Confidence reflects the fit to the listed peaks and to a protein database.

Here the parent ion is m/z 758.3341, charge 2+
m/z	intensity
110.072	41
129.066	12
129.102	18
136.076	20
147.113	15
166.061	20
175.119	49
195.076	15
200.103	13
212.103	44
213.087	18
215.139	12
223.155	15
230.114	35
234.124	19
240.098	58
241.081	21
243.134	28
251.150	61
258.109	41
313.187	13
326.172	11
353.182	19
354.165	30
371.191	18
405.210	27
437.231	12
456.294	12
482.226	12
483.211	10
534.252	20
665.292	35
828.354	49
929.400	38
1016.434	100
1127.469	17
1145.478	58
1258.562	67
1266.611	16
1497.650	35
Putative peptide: QELESTYMETER
Estimated confidence: 0.99
Lower-ranked matches: none
Molecular formula: C62H98N16O26S; Mass error: -1.5 ppm; Cleavages seen: 9 of 11; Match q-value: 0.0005; Organism: Spodoptera frugiperda; Measured neutral mass: 1514.654 Da
Ions assigned: {"y1 +R": 175.119, "y3 +TE": 405.210, "y4 +E": 534.252, "y5 +M": 665.292, "y6 +Y": 828.354, "y7 +T": 929.400, "y8 +S": 1016.434, "y9 +E": 1145.478, "y10 +L": 1258.562, "b2 +QE": 258.109, "b3 +L": 371.191, "y9-18": 1127.469, "b2-18": 240.098, "b2-17": 241.081, "b3-18": 353.182, "b3-17": 354.165, "b4-18": 482.226, "b4-17": 483.211, "a2": 230.114, "int. EL-28": 215.139, "int. EL": 243.134, "imm Y": 136.076}

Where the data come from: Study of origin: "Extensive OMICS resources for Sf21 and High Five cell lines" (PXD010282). Organisms in this study: Spodoptera frugiperda and Trichoplusia ni. Sample details: strain: Sf21; material: cells; extract: tryptic peptides, high pH reversed-phase prefractionated; method: MaxQuant Andromeda peak list, HCD FTMS. The proteins were cleaved with trypsin. Fragment m/z values are singly charged equivalents where a charge could be assigned, and as recorded otherwise.